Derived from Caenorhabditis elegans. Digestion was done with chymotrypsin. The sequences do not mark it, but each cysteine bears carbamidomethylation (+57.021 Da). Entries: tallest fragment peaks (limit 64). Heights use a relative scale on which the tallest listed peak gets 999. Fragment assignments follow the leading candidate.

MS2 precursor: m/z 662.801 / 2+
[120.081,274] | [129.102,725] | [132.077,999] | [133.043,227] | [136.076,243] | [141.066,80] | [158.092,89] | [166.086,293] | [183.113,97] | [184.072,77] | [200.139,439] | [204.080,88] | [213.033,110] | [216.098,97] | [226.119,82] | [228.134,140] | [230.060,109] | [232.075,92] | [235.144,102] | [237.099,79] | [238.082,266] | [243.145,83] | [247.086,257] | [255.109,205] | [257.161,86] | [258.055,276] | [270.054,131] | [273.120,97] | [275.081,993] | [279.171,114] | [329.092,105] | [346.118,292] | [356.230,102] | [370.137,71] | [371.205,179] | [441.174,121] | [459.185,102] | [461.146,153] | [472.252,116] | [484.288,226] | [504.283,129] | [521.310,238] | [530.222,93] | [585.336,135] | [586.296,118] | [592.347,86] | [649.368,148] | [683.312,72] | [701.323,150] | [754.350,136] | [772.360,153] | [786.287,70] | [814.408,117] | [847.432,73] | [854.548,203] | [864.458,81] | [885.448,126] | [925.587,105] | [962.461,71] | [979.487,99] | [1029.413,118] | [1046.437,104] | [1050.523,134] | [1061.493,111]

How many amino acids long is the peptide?
Its length is 12 residues.

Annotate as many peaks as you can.
120.081 → imm(F)
133.043 → imm(C(cam))
166.086 → y1
247.086 → a2
255.109 → int. NTG-H2O
257.161 → int. GAK
258.055 → b2-NH3
273.120 → int. NTG
275.081 → b2
279.171 → y2
329.092 → b3-NH3
346.118 → b3
356.230 → int. KNL
371.205 → int. GAKN
461.146 → b4
504.283 → y4-NH3
521.310 → y4
592.347 → y5
649.368 → y6
786.287 → b8-H2O
847.432 → y8-NH3
864.458 → y8
962.461 → y9-NH3
979.487 → y9
1029.413 → b10-NH3
1046.437 → b10
1050.523 → y10

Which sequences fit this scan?
NCADNTGAKNLF - high, 99%